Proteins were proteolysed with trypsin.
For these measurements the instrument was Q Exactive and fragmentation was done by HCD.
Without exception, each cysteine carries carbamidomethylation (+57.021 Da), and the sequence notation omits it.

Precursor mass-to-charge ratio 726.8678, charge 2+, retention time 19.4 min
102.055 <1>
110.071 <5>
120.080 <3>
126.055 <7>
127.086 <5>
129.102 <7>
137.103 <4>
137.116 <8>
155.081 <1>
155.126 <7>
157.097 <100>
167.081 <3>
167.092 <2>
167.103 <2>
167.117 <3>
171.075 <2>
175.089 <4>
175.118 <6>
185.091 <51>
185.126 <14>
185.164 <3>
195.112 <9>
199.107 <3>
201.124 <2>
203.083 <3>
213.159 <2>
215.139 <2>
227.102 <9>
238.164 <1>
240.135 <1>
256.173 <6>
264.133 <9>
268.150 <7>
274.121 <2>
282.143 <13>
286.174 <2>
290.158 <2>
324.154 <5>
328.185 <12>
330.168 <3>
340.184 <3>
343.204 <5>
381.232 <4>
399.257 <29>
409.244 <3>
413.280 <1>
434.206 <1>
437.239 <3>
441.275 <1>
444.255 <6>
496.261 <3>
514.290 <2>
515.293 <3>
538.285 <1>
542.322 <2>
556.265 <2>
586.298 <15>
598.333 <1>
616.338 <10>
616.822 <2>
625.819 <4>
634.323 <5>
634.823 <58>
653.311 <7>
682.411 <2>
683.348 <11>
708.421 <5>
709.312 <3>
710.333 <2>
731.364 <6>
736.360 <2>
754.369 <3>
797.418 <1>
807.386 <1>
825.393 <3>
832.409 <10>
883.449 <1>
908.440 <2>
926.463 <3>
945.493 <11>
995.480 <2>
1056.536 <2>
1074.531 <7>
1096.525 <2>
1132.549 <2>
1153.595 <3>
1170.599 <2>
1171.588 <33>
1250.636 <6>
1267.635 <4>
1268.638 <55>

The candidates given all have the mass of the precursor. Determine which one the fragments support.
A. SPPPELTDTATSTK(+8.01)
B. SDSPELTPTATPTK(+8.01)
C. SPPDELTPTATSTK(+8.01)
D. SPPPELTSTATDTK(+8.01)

(A)
Matching the b and y ions to the spectrum gives 17 for A, 3 for B, 13 for C and 13 for D.

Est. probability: 0.99
Peak assignments: 102.055 immonium E; 137.116 y1-H2O+; 155.126 y1+; 157.097 a2+; 167.081 b2-H2O+; 167.117 internal-PP-CO; 185.091 b2+; 195.112 internal-PP; 199.107 internal-PE-CO; 215.139 internal-LT; 227.102 internal-PE; 238.164 y2-H2O+; 256.173 y2+; 264.133 b3-H2O+; 282.143 b3+; 324.154 internal-PPE; 340.184 internal-PEL; 343.204 y3+; 437.239 internal-PPEL; 444.255 y4+; 515.293 y5+; 538.285 internal-PPELT; 586.298 y11++; 616.338 y6+; 625.819 y12-H2O++; 634.823 y12++; 653.311 internal-PPELTD; 683.348 y13++; 731.364 y7+; 832.409 y8+; 945.493 y9+; 1074.531 y10+; 1171.588 y11+; 1250.636 y12-H2O+; 1268.638 y12+